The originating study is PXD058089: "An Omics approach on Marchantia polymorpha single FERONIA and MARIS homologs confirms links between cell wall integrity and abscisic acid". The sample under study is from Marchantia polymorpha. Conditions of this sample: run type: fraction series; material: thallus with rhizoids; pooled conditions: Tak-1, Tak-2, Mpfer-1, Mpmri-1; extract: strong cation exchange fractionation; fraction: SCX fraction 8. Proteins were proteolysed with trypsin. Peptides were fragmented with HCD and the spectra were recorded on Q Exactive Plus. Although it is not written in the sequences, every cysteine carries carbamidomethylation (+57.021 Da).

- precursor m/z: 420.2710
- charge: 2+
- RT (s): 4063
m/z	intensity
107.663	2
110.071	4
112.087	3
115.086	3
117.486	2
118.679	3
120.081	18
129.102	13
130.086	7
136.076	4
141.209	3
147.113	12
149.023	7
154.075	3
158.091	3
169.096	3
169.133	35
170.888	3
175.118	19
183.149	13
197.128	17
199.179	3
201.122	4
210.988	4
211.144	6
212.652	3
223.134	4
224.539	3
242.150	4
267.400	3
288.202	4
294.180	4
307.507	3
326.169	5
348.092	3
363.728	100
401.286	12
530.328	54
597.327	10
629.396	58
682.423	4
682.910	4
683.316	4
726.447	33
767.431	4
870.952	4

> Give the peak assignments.
175.118 [y1], 288.202 [y2], 401.286 [y3], 530.328 [y4], 629.396 [y5], 726.447 [y6], 363.728 [y6²⁺], 211.144 [b2], 158.091 [y1-NH3], 183.149 [a2], 169.133 [internal-PV-CO], 197.128 [internal-PV], 326.169 [internal-PVE], 112.087 [imm. R-NH3]

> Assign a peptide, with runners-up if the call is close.
LPVELIR
Match confidence: 85%
Next best: IPVEILR 10%
Leucine and isoleucine cannot be told apart here.

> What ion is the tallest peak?
m/z 363.728 corresponds to y6²⁺, i.e. the last 6 residues (PVELIR), charge 2+.

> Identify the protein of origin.
IMP-specific 5'-nucleotidase 1 (Mp_3g14220, A0AAF6B0N2), residues 486 to 492 (other genes whose proteins hold it: 2).